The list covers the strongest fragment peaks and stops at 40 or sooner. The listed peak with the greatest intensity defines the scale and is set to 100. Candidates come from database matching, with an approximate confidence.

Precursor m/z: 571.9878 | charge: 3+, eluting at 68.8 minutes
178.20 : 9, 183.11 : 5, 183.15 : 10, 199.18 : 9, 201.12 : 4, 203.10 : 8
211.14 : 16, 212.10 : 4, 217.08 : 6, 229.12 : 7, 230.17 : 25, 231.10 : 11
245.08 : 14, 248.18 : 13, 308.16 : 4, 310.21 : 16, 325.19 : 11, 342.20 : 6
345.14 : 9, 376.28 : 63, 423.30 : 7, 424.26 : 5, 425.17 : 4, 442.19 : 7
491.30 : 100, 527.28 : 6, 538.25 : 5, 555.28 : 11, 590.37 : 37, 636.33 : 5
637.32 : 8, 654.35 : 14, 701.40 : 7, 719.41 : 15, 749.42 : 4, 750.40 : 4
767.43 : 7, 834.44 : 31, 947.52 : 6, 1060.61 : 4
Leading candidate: TENPLVLIDEVDK(+229.16)
Reliability: 99%
Other candidates: -
Modifications: a TMT 6/10/11-plex tag on K13
Chemical formula: C73[13C]4H129N16[15N]O26
Error: +1.0 ppm
Source protein: Lon protease homolog, mitochondrial (Lonp1, Q8CGK3)
Location: 571-583
Taxon: Mus musculus
Observed mass: 1712.942 Da
Order not fixed by the main ion series: T1-E2
Fragment matches:
178.20 : 9 = none, 183.11 : 5 = none, 183.15 : 10 = internal PL-CO, 199.18 : 9 = none, 201.12 : 4 = internal ID-CO, 203.10 : 8 = a2
211.14 : 16 = internal PL, 212.10 : 4 = internal NP, 217.08 : 6 = internal DE-CO, 229.12 : 7 = internal ID, 230.17 : 25 = tag ion, 231.10 : 11 = b2
245.08 : 14 = internal DE, 248.18 : 13 = none, 308.16 : 4 = none, 310.21 : 16 = internal PLV, 325.19 : 11 = internal NPL, 342.20 : 6 = internal LID
345.14 : 9 = b3, 376.28 : 63 = y1, 423.30 : 7 = internal PLVL, 424.26 : 5 = internal NPLV, 425.17 : 4 = b4-NH3, 442.19 : 7 = b4
491.30 : 100 = y2, 527.28 : 6 = a5, 538.25 : 5 = b5-NH3, 555.28 : 11 = b5, 590.37 : 37 = y3, 636.33 : 5 = b6-H2O
637.32 : 8 = b6-NH3, 654.35 : 14 = b6, 701.40 : 7 = y4-H2O, 719.41 : 15 = y4, 749.42 : 4 = b7-H2O, 750.40 : 4 = b7-NH3
767.43 : 7 = b7, 834.44 : 31 = y5, 947.52 : 6 = y6, 1060.61 : 4 = y7

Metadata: The sample was prepared from Mus musculus. Conditions of this sample: run type: fraction series; material: liver; genotype: Hlcs floxed; time: 24 h fasted; tmt mix: eGFP-injected control and iCre-injected Hlcs liver knockout; fraction: 23. The proteins underwent trypsin digestion. Fragmentation by HCD; spectra measured on Orbitrap Fusion Lumos.